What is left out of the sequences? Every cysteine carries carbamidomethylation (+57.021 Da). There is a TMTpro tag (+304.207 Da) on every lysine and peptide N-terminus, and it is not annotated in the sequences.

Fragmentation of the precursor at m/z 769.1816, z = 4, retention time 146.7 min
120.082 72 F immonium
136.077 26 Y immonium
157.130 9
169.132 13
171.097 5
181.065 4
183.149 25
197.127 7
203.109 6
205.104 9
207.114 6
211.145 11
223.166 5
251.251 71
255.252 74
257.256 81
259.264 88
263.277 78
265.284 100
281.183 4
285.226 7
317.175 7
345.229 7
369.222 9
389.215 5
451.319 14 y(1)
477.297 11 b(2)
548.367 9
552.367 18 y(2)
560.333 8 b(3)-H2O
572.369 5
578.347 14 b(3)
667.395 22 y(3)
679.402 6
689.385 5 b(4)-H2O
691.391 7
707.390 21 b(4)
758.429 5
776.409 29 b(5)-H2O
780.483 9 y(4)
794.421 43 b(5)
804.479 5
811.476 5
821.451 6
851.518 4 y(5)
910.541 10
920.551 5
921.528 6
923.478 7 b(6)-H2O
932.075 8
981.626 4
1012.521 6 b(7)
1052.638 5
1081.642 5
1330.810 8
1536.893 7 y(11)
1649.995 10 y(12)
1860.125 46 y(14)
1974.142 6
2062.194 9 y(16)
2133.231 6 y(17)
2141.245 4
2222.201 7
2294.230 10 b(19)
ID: TATESFASDPILYRPVAVALDTK, firm
Mods: only the fixed ones; Explained intensity: 35%; Cleavages seen: 14 of 22; Neutral mass: 3072.697 Da; Order not fixed by the main ion series: T1-A2, S8-D9, P10-I11, Y13-V18

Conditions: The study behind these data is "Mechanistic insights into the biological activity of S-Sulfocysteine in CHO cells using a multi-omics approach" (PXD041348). Sample from Cricetulus griseus. Sample details: run type: fraction series; strain: CHO-K1 GS; material: cells; extract: tryptic peptides, high pH reversed-phase fraction; fraction: fraction 3. enzyme=trypsin. Run on timsTOF Pro.